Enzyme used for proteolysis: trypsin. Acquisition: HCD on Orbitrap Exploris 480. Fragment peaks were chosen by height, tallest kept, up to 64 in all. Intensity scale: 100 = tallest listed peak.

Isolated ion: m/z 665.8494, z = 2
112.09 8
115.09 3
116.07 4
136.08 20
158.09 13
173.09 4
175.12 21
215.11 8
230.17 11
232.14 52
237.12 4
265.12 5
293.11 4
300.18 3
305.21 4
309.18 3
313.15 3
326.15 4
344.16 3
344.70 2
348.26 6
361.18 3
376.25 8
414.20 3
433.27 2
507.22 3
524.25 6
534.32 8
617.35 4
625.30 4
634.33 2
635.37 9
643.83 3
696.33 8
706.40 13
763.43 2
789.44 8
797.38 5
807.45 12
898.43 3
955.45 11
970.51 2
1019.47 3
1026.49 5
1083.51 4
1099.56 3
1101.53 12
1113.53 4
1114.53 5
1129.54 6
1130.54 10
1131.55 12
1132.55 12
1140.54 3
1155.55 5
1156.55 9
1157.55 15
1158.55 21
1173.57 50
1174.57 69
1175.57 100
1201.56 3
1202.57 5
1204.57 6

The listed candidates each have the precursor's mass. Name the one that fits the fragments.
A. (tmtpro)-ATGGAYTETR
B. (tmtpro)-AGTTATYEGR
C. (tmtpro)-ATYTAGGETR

B, sequence (tmtpro)-AGTTATYEGR. b and y ions that find a matching peak: 5 for A, 18 for B and 3 for C.

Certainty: 99%
What each peak is: 175.12 y_1, 232.14 y_2, 361.18 y_3, 524.25 y_4, 625.30 y_5, 313.15 y_5^2+, 696.33 y_6, 797.38 y_7, 898.43 y_8, 955.45 y_9, 376.25 b_1, 433.27 b_2, 534.32 b_3, 635.37 b_4, 706.40 b_5, 807.45 b_6, 970.51 b_7, 1099.56 b_8, 158.09 y_1-NH3, 215.11 y_2-NH3, 344.16 y_3-NH3, 507.22 y_4-NH3, 617.35 b_4-H2O, 789.44 b_6-H2O, 348.26 a_1, 112.09 Imm-R-NH3, 136.08 Imm-Y, 305.21 whole tag